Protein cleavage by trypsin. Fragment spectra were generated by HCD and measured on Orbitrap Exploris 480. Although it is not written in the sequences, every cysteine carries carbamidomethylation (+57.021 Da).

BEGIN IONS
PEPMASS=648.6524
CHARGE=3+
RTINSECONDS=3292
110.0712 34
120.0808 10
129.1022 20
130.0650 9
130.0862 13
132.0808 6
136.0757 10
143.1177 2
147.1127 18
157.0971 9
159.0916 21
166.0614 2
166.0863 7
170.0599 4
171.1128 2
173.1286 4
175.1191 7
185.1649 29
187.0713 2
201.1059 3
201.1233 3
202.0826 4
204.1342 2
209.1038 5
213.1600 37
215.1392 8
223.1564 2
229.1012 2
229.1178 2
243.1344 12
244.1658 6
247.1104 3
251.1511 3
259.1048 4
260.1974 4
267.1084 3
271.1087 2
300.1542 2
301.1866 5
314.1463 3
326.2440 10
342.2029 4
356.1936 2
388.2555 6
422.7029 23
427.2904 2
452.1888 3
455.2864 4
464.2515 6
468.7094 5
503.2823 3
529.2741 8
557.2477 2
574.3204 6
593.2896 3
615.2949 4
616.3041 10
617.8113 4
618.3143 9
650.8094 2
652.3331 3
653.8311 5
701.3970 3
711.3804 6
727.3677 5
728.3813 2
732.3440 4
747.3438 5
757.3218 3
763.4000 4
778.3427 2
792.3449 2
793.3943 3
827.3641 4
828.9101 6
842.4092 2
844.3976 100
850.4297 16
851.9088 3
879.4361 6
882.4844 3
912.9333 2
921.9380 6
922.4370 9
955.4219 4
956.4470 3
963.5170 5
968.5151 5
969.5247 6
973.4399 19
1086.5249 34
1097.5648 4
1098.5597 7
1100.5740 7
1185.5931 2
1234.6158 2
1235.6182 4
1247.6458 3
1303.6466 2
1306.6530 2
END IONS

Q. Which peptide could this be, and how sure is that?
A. WTSNAHFHISGIEYGPK [high, 99%]

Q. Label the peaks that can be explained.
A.
y1 147.1127
y2 244.1658
y3 301.1866
y4 464.2515
y5 593.2896
y7 763.4000
y8 850.4297
y9 963.5170
y10 1100.5740
y11 1247.6458
y13++ 728.3813
y15++ 828.9101
y16++ 879.4361
y1-H2O 129.1022
y1-NH3 130.0862
b13-NH3++ 732.3440
internal GIE 300.1542
Imm-H 110.0712
Imm-F 120.0808
Imm-Y 136.0757
Imm-W 159.0916